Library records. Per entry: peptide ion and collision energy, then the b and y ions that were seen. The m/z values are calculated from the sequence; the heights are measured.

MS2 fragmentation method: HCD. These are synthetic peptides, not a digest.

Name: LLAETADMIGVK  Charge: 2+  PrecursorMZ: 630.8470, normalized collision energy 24
147.113 4 y1
227.175 50 b2
246.181 1 y2
298.213 13 b3
303.203 6 y3
416.287 2 y4
427.255 6 b4
517.763 5 y10++
528.303 2 b5
547.327 2 y5
574.305 6 y11++
599.340 2 b6
662.354 7 y6
733.391 14 y7
834.439 28 y8
963.482 26 y9
1034.519 100 y10
1147.603 5 y11

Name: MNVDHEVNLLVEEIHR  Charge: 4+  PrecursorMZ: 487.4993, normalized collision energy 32
156.593 4 y2++
175.119 27 y1
213.135 5 y3++
246.091 14 b2
277.656 2 y4++
299.126 1 b5++
312.178 25 y2
342.177 8 y5++
363.647 2 b6++
391.711 17 y6++
425.262 28 y3
448.253 8 y7++
470.203 9 b8++
504.795 3 y8++
526.745 6 b9++
554.305 46 y4
561.817 2 y9++
567.969 1 y14+++
583.287 1 b10++
605.983 2 y15+++
683.347 100 y5
726.288 6 b6
744.402 2 y12++
782.416 82 y6
801.915 2 y13++
825.356 5 b7
895.500 18 y7
939.399 16 b8
1008.584 2 y8
1052.483 10 b9
1165.567 2 b10

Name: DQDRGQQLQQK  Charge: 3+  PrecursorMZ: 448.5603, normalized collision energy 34
147.113 57 y1
244.093 34 b2
275.171 43 y2
403.230 38 y3
516.314 59 y4
550.794 100 y9++
572.242 13 b5
644.373 15 y5
700.301 32 b6
828.359 14 b7

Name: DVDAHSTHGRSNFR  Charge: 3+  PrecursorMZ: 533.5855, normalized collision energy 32
175.119 8 y1
215.103 16 b2
330.130 16 b3
368.696 3 y6++
437.226 4 y7++
487.749 9 y8++
531.265 57 y9++
599.795 48 y10++
635.313 39 y11++
692.827 100 y12++

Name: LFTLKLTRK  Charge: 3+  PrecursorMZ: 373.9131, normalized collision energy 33
147.113 9 y1
259.176 3 y4++
261.160 5 b2
303.214 3 y2
323.224 20 y5++
362.207 2 b3
379.766 12 y6++
404.262 24 y3
430.290 21 y7++
503.824 17 y8++
517.346 100 y4
603.386 2 b5
645.441 73 y5
758.525 29 y6
859.572 7 y7

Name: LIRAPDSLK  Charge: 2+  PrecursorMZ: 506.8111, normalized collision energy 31
147.113 90 y1
227.175 2 b2
260.197 17 y2
347.229 49 y3
377.216 11 b7++
383.277 10 b3
450.269 4 y8++
454.314 5 b4
559.309 4 y5
630.346 8 y6
666.393 100 b6
753.425 95 b7
786.447 9 y7
866.509 76 b8
899.531 3 y8

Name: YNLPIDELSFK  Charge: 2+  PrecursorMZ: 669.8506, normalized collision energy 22
278.114 62 b2
381.213 3 y3
391.198 36 b3
474.755 8 y8++
531.297 16 y9++
623.340 2 y5
738.367 3 y6
851.451 5 y7
948.504 100 y8
1061.588 19 y9
1175.631 2 y10

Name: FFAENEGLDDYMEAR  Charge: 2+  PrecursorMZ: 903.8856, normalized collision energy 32
175.119 9 y1
246.156 20 y2
295.144 51 b2
366.181 20 b3
375.199 11 y3
495.224 7 b4
506.239 13 y4
609.267 2 b5
669.302 36 y5
738.309 6 b6
784.329 28 y6
899.356 44 y7
1012.440 19 y8
1069.462 100 y9
1198.505 27 y10
1312.547 37 y11
1441.590 14 y12
1512.627 18 y13

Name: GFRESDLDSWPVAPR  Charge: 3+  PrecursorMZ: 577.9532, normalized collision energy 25
270.169 52 y5++
272.172 2 y2
343.209 7 y3
363.208 3 y6++
442.277 9 y4
460.709 2 b8++
504.225 4 b9++
539.330 100 y5
597.265 3 b10++
692.300 4 b6
725.409 3 y6
805.384 3 b7
812.441 2 y7
920.411 10 b8
1007.443 22 b9
1193.522 13 b10